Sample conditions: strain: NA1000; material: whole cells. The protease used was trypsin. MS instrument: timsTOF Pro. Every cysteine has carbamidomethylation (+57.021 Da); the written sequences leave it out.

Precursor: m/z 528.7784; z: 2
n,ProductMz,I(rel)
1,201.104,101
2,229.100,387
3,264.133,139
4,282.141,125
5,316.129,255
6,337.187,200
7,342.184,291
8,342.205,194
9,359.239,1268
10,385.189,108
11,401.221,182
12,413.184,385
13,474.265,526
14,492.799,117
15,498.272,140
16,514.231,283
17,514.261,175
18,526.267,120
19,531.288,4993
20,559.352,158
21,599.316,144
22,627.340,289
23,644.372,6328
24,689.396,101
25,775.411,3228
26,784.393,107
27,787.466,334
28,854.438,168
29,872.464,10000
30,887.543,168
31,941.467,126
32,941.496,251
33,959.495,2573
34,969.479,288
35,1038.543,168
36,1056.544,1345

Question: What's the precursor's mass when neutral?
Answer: 1055.542 Da, i.e. (m/z − 1.00728) × 2.

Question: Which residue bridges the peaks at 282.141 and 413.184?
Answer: Taking the difference yields 131.043, in agreement with methionine (M), residue mass 131.040.

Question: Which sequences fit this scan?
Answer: {"PSPMIGDLAR": 0.99}

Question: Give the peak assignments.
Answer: 201.104: int PM-CO | 229.100: int PM | 264.133: b3-H2O | 282.141: b3 | 316.129: int SPM | 342.184: int PMI | 359.239: y3 | 385.189: a4 | 413.184: b4 | 474.265: y4 | 498.272: a5 | 514.231: int PMIGD | 514.261: y5-NH3 | 526.267: b5 | 531.288: y5 | 627.340: y6-NH3 | 644.372: y6 | 775.411: y7 | 872.464: y8 | 959.495: y9 | 1056.544: p

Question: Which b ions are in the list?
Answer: b3, b4 and b5.